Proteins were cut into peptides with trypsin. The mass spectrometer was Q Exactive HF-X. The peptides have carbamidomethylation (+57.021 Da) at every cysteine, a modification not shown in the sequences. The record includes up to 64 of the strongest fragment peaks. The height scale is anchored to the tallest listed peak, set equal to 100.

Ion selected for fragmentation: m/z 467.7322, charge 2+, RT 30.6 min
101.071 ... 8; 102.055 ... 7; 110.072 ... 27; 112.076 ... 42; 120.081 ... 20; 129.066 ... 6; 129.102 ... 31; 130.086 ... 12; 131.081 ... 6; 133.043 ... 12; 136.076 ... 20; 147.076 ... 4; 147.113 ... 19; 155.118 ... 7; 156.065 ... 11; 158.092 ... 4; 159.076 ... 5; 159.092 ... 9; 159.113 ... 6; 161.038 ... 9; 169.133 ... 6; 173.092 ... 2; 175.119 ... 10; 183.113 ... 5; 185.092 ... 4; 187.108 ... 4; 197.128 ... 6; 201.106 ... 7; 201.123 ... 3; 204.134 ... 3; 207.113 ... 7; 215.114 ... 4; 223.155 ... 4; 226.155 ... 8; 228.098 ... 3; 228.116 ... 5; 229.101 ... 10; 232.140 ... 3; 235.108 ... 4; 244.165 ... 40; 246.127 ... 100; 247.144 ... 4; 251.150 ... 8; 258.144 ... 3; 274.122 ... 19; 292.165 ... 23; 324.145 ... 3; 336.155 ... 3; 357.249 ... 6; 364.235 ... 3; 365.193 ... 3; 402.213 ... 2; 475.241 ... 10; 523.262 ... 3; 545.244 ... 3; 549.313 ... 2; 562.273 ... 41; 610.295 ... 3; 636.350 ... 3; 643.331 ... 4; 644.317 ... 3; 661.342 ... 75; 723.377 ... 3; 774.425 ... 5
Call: CIVSGWGR
Probability: 99%
Alternative assignments: -
Protein match: Complement factor I (CFI, P05156)
Position in protein: 467-474
Taxon: Homo sapiens
Precursor neutral mass: 933.450 Da
Residues the ladder does not order: G5-W6
Assigned peaks:
a1: 133.043
y1-NH3: 158.092
imm W: 159.092
int(VS-CO): 159.113
y1: 175.119
int(VS): 187.108
y2-NH3: 215.114
y2: 232.140
a2: 246.127
b2: 274.122
y4: 475.241
y5-NH3: 545.244
y5: 562.273
y6-H2O: 643.331
y6-NH3: 644.317
y6: 661.342
y7: 774.425